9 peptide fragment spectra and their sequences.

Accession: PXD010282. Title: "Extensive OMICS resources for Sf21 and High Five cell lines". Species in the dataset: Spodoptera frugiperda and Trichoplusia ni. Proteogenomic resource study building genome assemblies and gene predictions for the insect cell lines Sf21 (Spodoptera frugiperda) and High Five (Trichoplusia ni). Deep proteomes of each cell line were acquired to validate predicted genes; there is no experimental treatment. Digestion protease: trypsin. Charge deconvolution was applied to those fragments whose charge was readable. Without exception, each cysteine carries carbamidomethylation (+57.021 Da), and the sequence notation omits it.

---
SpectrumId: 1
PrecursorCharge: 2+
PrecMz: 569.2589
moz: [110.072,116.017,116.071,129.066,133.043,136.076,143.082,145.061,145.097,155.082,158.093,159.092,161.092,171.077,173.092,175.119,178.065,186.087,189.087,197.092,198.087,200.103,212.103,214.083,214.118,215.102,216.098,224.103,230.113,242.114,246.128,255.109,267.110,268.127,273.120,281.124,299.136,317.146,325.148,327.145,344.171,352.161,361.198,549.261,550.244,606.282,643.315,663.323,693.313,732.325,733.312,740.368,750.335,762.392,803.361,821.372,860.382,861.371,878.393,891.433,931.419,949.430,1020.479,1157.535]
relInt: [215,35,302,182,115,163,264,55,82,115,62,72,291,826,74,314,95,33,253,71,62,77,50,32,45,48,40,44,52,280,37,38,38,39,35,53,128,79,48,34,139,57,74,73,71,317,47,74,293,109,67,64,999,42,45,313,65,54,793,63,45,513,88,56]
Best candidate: STAGAGSGGMWR
Certainty: 0.99
Ions assigned: y7 at 750.335; b2-H2O at 171.077; y9 at 878.393; y10 at 949.430; y5 at 606.282; y1 at 175.119; y8 at 821.372; y6 at 693.313; a2 at 161.092; b3-H2O at 242.114; b2 at 189.087; AG internal at 129.066; y2-NH3 at 344.171; b4-H2O at 299.136; TA-H2O internal at 155.082; y7-H2O at 732.325; TA-CO internal at 145.097; b4 at 317.146; AGA internal at 200.103; TA internal at 173.092; y2 at 361.198; y4 at 549.261; imm(W) at 159.092; y7-NH3 at 733.312; y9-H2O at 860.382; AGS-H2O internal at 198.087; y1-NH3 at 158.093; GS internal at 145.061; y9-NH3 at 861.371; TAG internal at 230.113; TAG-H2O internal at 212.103; y10-H2O at 931.419; y8-H2O at 803.361; AGS internal at 216.098; GAGS internal at 273.120; GAG internal at 186.087

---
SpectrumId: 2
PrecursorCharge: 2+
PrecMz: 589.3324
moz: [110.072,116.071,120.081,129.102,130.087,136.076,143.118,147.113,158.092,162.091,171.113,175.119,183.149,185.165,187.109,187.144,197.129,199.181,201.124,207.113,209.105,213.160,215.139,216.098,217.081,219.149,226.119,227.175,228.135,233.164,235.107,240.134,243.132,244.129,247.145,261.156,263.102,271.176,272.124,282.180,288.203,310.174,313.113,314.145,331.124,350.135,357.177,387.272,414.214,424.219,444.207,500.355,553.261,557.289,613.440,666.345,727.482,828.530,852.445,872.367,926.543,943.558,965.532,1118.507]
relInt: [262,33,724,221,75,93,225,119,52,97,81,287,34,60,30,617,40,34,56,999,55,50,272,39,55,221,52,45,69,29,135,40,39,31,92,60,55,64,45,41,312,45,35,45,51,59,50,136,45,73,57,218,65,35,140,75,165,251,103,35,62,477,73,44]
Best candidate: SFDTNLLVLR
Certainty: 0.99
Ions assigned: a2 at 207.113; imm(F) at 120.081; y8 at 943.558; y2 at 288.203; y1 at 175.119; y7 at 828.530; y4 at 500.355; y6 at 727.482; y5 at 613.440; y3 at 387.272; b2 at 235.107; NL internal at 228.135; y2-NH3 at 271.176; LV-CO internal at 185.165; b3 at 350.135; DTNL internal at 444.207; FD internal at 263.102; DT internal at 217.081; y1-NH3 at 158.092; DTN internal at 331.124; LV internal at 213.160; LL internal at 227.175; TN internal at 216.098; DTN-H2O internal at 313.113; LL-CO internal at 199.181

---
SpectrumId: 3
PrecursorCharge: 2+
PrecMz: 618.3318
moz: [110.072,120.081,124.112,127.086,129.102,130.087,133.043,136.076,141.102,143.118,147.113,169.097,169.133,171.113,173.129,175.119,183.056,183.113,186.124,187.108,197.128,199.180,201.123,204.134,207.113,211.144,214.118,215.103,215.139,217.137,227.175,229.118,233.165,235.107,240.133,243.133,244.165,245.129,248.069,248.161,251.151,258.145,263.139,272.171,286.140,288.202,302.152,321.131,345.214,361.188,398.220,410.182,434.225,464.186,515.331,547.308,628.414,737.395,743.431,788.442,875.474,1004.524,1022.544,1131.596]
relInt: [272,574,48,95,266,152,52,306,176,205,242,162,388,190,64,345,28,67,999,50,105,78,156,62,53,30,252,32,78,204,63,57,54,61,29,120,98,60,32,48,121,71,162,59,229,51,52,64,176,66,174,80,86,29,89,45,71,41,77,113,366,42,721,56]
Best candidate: NVFSCINLLR
Certainty: 0.99
Ions assigned: a2 at 186.124; y8 at 1022.544; imm(F) at 120.081; y7 at 875.474; y1 at 175.119; b2 at 214.118; y6 at 788.442; y4 at 515.331; y5 at 628.414; b3 at 361.188; imm(C(cam)) at 133.043; y2 at 288.202; y8-H2O at 1004.524

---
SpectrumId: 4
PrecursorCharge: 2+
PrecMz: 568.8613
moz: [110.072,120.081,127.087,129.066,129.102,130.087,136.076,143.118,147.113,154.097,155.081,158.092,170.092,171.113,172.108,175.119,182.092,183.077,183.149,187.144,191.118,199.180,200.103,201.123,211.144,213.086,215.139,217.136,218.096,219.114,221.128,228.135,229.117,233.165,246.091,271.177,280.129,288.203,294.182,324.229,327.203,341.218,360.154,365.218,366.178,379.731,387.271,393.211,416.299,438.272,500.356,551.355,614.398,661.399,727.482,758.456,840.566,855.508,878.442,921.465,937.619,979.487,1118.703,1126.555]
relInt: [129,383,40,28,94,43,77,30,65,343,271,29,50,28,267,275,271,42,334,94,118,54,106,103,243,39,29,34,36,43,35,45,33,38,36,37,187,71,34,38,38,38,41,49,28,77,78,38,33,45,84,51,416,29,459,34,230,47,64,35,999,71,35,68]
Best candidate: QAPLINLVLR
Certainty: 0.99
Ions assigned: y8 at 937.619; y6 at 727.482; y5 at 614.398; PL-CO internal at 183.149; y1 at 175.119; b2-H2O at 182.092; a2 at 172.108; PL internal at 211.144; y7 at 840.566; b3-NH3 at 280.129; b2 at 200.103; y4 at 500.356; y3 at 387.271; y2 at 288.203; PLINL internal at 551.355; PLIN internal at 438.272; IN internal at 228.135; b2-NH3 at 183.077; LIN internal at 341.218; b4-NH3 at 393.211; NLV internal at 327.203; PLI internal at 324.229; y2-NH3 at 271.177; y1-NH3 at 158.092

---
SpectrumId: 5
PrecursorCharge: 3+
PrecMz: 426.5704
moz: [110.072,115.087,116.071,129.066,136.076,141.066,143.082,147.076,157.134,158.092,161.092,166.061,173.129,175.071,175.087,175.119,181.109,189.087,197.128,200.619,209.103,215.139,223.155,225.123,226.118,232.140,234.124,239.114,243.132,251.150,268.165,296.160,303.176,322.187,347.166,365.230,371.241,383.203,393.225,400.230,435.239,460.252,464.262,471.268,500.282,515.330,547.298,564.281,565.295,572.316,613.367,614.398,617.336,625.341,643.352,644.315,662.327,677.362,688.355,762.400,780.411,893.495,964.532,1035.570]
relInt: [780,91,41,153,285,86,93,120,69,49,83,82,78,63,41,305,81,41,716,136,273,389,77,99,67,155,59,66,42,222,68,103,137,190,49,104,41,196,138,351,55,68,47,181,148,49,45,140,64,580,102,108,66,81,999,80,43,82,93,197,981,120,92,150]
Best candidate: ELAALHATAPQR
Certainty: 0.99
Ions assigned: y6 at 643.352; y7 at 780.411; imm(H) at 110.072; y5 at 572.316; a2 at 215.139; y3 at 400.230; y1 at 175.119; HA internal at 209.103; LH internal at 251.150; y7-H2O at 762.400; y3-NH3 at 383.203; ALH internal at 322.187; y4 at 471.268; y10 at 1035.570; AALH internal at 393.225; y2 at 303.176; y3 2+ at 200.619; y8 at 893.495; b3-H2O at 296.160; b2-H2O at 225.123; AA internal at 143.082; y9 at 964.532; AA-CO internal at 115.087; y6-H2O at 625.341; HA-CO internal at 181.109; LH-CO internal at 223.155; PQ internal at 226.118; b6-H2O at 617.336; y1-NH3 at 158.092; b2 at 243.132

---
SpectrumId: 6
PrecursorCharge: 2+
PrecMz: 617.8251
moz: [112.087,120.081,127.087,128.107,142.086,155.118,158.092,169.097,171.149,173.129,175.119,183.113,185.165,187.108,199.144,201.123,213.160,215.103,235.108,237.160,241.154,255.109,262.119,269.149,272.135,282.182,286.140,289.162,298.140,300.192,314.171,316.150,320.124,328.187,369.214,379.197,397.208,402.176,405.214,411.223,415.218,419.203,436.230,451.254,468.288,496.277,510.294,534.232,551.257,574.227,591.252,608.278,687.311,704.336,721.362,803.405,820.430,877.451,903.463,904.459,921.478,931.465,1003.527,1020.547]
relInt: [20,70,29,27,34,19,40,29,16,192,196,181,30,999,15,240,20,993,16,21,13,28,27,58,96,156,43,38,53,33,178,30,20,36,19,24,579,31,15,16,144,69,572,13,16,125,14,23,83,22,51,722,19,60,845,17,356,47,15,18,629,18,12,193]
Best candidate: DVVTVLGDFNR
Certainty: 0.99
Ions assigned: a2 at 187.108; b2 at 215.103; y6 at 721.362; y5 at 608.278; y8 at 921.478; b4-H2O at 397.208; y3 at 436.230; y7 at 820.430; VT internal at 201.123; y1 at 175.119; y9 at 1020.547; VT-CO internal at 173.129; VT-H2O internal at 183.113; b3 at 314.171; VVT-H2O internal at 282.182; b4 at 415.218; b5-H2O at 496.277; y2-NH3 at 272.135; y4 at 551.257; imm(F) at 120.081; y3-NH3 at 419.203; y6-NH3 at 704.336; y5-NH3 at 591.252; LGD internal at 286.140; y1-NH3 at 158.092; y2 at 289.162; VVT internal at 300.192; VL-CO internal at 185.165; FN internal at 262.119; y4-NH3 at 534.232; imm(R-NH3) at 112.087; GDF internal at 320.124; VL internal at 213.160; y8-NH3 at 904.459; y7-NH3 at 803.405; VV-CO internal at 171.149; VV internal at 199.144; y8-H2O at 903.463; y9-NH3 at 1003.527

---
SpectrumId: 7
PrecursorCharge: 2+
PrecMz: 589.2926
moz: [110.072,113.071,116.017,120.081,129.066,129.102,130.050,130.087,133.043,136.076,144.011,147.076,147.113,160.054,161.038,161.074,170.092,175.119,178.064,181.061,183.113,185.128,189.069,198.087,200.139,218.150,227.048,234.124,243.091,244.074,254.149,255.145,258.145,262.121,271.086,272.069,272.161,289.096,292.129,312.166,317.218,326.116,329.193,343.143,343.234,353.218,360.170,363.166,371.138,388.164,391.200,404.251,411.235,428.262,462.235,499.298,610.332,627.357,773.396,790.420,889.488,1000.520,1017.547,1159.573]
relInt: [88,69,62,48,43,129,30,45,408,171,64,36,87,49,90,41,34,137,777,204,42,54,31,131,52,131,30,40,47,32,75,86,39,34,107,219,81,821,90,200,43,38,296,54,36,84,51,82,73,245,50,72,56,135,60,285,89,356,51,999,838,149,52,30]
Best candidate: CQVYQAVGPR
Certainty: 0.99
Ions assigned: y7 at 790.420; y8 at 889.488; b2 at 289.096; a1 at 133.043; y6 at 627.357; y3 at 329.193; y5 at 499.298; b3 at 388.164; b2-NH3 at 272.069; y3-NH3 at 312.166; imm(Y) at 136.076; y9-NH3 at 1000.520; y1 at 175.119; y4 at 428.262; b2-H2O at 271.086; YQ internal at 292.129; y6-NH3 at 610.332; y2-NH3 at 255.145; YQA internal at 363.166; VGP internal at 254.149; b3-NH3 at 371.138; VYQA internal at 462.235; y4-NH3 at 411.235; y9 at 1017.547; a3 at 360.170; y7-NH3 at 773.396; QVY internal at 391.200

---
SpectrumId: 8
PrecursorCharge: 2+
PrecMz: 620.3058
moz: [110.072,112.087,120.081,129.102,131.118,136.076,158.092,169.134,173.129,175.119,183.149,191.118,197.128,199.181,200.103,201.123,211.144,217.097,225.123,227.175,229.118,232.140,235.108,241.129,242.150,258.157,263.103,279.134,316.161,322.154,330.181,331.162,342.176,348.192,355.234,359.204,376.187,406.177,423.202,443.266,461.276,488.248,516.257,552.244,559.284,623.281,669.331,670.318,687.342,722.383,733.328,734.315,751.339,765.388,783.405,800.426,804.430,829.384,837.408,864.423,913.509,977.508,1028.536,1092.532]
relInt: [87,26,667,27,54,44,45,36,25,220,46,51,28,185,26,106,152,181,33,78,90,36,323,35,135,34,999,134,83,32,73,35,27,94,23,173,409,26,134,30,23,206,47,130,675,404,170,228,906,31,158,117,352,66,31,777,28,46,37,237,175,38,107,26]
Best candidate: FDILQAETM(ox)R
Certainty: 0.99
Ions assigned: b2 at 263.103; y6-CH4SO at 687.342; y7-CH4SO at 800.426; y5-CH4SO at 559.284; imm(F) at 120.081; b3 at 376.187; y5 at 623.281; y6 at 751.339; a2 at 235.108; y7 at 864.423; y1 at 175.119; y4-CH4SO at 488.248; IL-CO internal at 199.181; y8-CH4SO at 913.509; y3-CH4SO at 359.204; y6-H2O at 733.328; LQ internal at 242.150; y3 at 423.202; y4 at 552.244; y6-NH3 at 734.315; y9-CH4SO at 1028.536; DI-CO internal at 201.123; a3 at 348.192; DI internal at 229.118; IL internal at 227.175; y1-NH3 at 158.092; y8 at 977.508; y2-CH4SO at 258.157; y2 at 322.154; imm(R-NH3) at 112.087; y3-NH3 at 406.177; y9 at 1092.532; QA internal at 200.103; ILQ internal at 355.234

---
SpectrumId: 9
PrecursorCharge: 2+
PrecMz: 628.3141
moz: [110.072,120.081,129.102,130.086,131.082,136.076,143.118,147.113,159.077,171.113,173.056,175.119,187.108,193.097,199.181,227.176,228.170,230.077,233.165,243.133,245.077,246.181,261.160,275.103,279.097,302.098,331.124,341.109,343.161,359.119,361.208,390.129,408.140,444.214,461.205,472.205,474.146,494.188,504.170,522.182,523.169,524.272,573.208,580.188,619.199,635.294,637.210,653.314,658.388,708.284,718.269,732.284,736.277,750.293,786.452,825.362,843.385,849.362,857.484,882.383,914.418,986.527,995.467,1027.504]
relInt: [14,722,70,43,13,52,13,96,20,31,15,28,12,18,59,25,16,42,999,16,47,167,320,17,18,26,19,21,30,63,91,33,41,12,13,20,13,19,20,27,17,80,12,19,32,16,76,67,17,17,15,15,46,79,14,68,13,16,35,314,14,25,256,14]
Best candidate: FIIGGDEYDVK
Certainty: 0.99
Ions assigned: a2 at 233.165; imm(F) at 120.081; b2 at 261.160; y8 at 882.383; y9 at 995.467; y2 at 246.181; y1 at 147.113; y3 at 361.208; y4 at 524.272; y1-H2O at 129.102; y7 at 825.362; y5 at 653.314; GGDE internal at 359.119; II-CO internal at 199.181; imm(Y) at 136.076; DE internal at 245.077; y1-NH3 at 130.086; GGD internal at 230.077; DEY internal at 408.140; DEY-H2O internal at 390.129; IG internal at 171.113; IGGD internal at 343.161; GDE internal at 302.098; II internal at 227.176; YD internal at 279.097; DEYD internal at 523.169; y2-H2O at 228.170; GD internal at 173.056; IG-CO internal at 143.118